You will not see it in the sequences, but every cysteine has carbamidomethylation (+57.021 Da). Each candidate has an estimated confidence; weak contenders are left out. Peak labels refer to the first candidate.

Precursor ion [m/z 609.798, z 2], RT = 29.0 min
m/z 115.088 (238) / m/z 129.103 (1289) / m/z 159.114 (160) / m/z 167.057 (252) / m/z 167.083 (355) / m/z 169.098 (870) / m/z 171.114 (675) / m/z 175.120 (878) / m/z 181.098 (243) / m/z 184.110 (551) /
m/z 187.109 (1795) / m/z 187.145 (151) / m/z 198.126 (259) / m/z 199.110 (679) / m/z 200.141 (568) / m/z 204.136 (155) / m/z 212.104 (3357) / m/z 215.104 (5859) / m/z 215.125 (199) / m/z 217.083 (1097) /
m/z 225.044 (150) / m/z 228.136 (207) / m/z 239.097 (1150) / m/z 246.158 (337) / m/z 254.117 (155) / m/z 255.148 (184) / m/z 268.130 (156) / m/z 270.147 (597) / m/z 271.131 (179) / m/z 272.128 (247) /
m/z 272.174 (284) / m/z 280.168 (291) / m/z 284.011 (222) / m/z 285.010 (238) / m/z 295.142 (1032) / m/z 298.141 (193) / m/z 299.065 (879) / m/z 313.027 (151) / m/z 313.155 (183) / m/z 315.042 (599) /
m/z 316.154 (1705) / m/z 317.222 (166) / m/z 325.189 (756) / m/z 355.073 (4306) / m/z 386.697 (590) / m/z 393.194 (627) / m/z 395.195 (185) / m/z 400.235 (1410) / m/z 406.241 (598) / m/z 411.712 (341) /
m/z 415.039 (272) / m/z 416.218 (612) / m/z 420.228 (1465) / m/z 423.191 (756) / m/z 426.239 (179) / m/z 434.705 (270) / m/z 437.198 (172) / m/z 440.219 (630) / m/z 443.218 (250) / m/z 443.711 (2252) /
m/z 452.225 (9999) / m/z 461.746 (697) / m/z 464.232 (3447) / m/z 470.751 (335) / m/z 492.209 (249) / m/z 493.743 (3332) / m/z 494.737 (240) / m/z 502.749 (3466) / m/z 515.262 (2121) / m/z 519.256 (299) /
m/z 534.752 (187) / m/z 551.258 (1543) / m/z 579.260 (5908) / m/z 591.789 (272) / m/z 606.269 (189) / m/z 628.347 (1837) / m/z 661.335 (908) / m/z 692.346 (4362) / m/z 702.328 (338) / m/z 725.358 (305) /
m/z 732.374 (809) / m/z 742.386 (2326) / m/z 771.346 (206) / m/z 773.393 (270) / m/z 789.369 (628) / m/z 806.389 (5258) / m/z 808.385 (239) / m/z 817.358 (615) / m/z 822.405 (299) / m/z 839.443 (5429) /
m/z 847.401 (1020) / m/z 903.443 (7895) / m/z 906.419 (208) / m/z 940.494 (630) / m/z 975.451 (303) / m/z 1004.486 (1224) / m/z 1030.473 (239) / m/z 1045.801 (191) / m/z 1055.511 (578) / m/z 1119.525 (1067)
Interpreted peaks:
| m/z | ion |
|---|---|
| 175.120 | y_1 |
| 246.158 | y_2 |
| 393.194 | y_3 |
| 464.232 | y_4 |
| 579.260 | y_5 |
| 692.346 | y_6 |
| 806.389 | y_7 |
| 903.443 | y_8 |
| 452.225 | y_8^2 |
| 1004.486 | y_9 |
| 502.749 | y_9^2 |
| 1119.525 | y_10 |
| 215.104 | b_2 |
| 316.154 | b_3 |
| 400.235 | y_4-64 |
| 515.262 | y_5-64 |
| 628.347 | y_6-64 |
| 742.386 | y_7-64 |
| 789.369 | y_7-17 |
| 839.443 | y_8-64 |
| 420.228 | y_8-64^2 |
| 443.218 | y_8-18^2 |
| 443.711 | y_8-17^2 |
| 940.494 | y_9-64 |
| 470.751 | y_9-64^2 |
| 493.743 | y_9-18^2 |
| 551.258 | y_10-18^2 |
| 298.141 | b_3-18 |
| 395.195 | b_4-18 |
| 808.385 | b_8-18 |
| 187.109 | a_2 |
| 171.114 | internal TP-28 |
| 181.098 | internal TP-18 |
| 184.110 | internal PN-28 |
| 199.110 | internal TP |
| 200.141 | internal NL-28 |
| 212.104 | internal PN |
| 217.083 | internal DT |
| 228.136 | internal NL |
| 295.142 | internal TPN-18 |
| 313.155 | internal TPN |
| 325.189 | internal PNL |
| 426.239 | internal TPNL |
| 440.219 | internal PNLD |
Sequences that fit:
* VDTPNLDAM[Oxidation]AR	99%
PTMs: oxidation on M9
Cleavages seen: 10 of 10
From protein: Ectonucleotide pyrophosphatase/phosphodiesterase family member 7 (ENPP7, Q6UWV6)
Protein positions: 49-59
Neutral mass: 1217.581 Da

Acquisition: Species of origin: Homo sapiens. Peptide fragmentation: HCD.